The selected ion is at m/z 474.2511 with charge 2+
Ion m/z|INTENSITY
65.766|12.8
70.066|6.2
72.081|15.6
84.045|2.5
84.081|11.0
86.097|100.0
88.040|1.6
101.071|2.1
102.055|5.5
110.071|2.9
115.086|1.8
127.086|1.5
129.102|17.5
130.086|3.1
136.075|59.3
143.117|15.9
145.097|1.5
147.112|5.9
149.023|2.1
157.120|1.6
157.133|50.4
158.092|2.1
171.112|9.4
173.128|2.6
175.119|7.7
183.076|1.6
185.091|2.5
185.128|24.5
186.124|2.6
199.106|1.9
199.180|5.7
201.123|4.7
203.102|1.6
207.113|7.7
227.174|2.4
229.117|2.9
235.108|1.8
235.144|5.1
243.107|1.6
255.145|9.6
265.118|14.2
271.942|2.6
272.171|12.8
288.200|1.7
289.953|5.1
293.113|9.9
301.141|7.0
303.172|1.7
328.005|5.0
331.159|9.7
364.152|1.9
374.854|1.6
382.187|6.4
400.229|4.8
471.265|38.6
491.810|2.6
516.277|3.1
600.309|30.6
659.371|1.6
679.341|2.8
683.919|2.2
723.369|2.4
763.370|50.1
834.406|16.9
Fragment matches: y1 +R at 175.119 | y2 +P at 272.171 | y3 +Q at 400.229 | y4 +A at 471.265 | y5 +E at 600.309 | y6 +Y at 763.370 | y6^2+ at 382.187 | y7 +A at 834.406 | b2 +LA at 185.128 | y1-17 at 158.092 | y2-17 at 255.145 | a2 at 157.133 | AY-28 internal at 207.113 | AY internal at 235.108 | YE-28 internal at 265.118 | YE internal at 293.113 | AYE internal at 364.152 | Imm-P at 70.066 | Imm-E-18 at 84.045 | Imm-L/I at 86.097 | Imm-Q at 101.071 | Imm-E at 102.055 | Imm-Y at 136.075
Top candidate: LAYEAQPR
Assignment confidence: very strong, 99%
Explained intensity: 71%
Observed mass: 946.488 Da

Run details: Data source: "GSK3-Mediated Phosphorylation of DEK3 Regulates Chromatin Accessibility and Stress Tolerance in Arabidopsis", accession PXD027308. Species sampled: Arabidopsis thaliana. Sample conditions: material: seedling nuclei; time: 10 days old; genotype: DEK3 T313A-GFP (phospho-null); treatment: GFP immunoprecipitation; extract: anti-GFP pull-down of cross-linked nuclear extract. Proteolysis was carried out with trypsin. Tandem mass spectra were obtained on Q Exactive by means of HCD fragmentation.